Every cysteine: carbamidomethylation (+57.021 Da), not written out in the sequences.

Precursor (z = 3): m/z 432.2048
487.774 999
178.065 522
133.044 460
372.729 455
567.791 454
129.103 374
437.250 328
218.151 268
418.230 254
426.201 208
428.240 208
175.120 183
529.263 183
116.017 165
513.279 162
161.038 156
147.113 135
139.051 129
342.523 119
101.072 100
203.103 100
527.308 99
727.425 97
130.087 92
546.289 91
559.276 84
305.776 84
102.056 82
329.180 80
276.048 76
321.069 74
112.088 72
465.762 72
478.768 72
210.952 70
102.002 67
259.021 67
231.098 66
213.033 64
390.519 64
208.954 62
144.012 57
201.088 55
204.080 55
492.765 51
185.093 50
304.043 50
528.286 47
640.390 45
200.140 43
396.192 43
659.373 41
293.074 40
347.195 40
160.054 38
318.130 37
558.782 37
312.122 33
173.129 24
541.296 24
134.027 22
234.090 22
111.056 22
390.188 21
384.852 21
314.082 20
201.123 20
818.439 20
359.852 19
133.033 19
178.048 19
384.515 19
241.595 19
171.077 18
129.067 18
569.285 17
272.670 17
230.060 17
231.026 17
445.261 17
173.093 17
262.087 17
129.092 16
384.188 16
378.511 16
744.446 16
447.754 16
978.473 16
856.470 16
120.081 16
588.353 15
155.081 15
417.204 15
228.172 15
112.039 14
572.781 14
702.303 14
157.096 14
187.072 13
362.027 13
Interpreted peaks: {"102.056": "imm E", "112.088": "imm R-17", "133.044": "a1", "173.129": "internal SL-28", "175.120": "y1", "201.123": "internal SL", "203.103": "internal TE-28", "231.098": "internal TE", "234.090": "internal CT-28", "262.087": "internal CT", "272.670": "y4^2", "293.074": "a2", "318.130": "internal TES", "321.069": "b2", "372.729": "y6^2", "426.201": "prec-18^3", "428.240": "y3-17", "437.250": "y7^2", "445.261": "y3", "478.768": "y8-18^2", "487.774": "y8^2", "527.308": "y4-17", "558.782": "y9-18^2", "559.276": "y9-17^2", "567.791": "y9^2", "640.390": "y5-17", "727.425": "y6-17", "744.446": "y6", "856.470": "y7-17"}
Call: CCTESLVNRR
Estimated confidence: 0.99
Other contenders: none
Mods: only the fixed ones
Molecular formula: C49H87N19O18S2
Bonds covered: 7 of 9
Neutral mass: 1293.593 Da

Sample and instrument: organism=Homo sapiens. Conditions of this sample: material: HDL from plasma; clinical group: hemodialysis, non-diabetic. The protein sample was treated with trypsin for digestion. Measurements were performed with Q Exactive as the instrument.